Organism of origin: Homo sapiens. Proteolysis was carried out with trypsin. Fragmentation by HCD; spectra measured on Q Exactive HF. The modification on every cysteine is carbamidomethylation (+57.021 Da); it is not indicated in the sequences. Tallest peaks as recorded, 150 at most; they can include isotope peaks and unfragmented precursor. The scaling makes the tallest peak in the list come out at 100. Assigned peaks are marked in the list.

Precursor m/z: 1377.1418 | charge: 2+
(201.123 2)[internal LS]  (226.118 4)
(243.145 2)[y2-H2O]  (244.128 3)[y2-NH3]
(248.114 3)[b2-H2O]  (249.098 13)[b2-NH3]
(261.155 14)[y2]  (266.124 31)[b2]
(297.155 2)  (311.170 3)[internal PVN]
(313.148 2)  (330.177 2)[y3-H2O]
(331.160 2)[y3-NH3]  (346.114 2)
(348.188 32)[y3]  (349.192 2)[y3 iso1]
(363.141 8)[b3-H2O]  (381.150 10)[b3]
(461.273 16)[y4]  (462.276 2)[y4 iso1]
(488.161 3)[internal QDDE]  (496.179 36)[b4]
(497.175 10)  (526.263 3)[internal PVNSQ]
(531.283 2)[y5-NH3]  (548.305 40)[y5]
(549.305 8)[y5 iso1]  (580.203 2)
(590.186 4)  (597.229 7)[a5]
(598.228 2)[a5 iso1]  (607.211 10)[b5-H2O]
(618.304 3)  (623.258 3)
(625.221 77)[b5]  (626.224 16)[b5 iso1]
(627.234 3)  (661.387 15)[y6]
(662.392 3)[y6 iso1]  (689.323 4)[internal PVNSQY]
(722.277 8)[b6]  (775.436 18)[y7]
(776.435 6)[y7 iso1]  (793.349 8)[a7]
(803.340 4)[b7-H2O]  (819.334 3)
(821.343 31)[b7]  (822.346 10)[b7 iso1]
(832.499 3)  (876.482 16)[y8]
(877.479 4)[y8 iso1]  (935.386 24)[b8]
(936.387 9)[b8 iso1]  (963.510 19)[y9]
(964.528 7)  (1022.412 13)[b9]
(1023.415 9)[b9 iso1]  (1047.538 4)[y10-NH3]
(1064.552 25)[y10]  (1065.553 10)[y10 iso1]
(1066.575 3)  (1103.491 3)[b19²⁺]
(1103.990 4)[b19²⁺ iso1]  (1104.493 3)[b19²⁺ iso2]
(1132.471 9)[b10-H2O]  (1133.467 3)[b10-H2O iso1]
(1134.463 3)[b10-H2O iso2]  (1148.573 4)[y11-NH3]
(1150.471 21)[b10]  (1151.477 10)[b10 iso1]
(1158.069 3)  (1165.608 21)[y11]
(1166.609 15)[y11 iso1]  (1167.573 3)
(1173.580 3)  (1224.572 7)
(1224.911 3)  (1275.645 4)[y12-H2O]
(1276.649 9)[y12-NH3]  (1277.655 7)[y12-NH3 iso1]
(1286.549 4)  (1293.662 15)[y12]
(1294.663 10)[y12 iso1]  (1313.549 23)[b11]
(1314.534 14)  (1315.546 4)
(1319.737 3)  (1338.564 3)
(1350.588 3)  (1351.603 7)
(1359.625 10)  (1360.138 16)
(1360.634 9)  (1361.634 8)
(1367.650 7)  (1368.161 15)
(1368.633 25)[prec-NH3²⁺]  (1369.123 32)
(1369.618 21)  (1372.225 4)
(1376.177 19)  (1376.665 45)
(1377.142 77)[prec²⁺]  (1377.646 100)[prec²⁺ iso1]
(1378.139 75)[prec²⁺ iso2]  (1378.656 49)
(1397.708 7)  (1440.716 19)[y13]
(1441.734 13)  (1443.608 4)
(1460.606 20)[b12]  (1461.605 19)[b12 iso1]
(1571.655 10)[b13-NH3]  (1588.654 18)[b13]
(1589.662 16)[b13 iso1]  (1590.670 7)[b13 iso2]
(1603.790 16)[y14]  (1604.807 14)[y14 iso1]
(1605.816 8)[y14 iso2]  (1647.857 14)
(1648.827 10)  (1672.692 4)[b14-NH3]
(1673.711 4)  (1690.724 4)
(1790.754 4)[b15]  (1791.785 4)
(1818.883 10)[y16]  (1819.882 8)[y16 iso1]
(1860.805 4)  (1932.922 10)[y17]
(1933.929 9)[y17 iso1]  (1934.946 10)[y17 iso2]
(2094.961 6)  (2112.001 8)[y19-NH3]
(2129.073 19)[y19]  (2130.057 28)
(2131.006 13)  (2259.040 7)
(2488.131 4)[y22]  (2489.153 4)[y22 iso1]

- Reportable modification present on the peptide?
  The answer is no.

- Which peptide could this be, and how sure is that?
  HQDDEPVNSQYFQTTSTNLSLSNK
ID confidence: high, 99%

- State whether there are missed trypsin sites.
  None were missed.

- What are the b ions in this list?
  b2, b3, b4, b5, b6, b7, b8, b9, b10, b11, b12, b13, b15 and b19.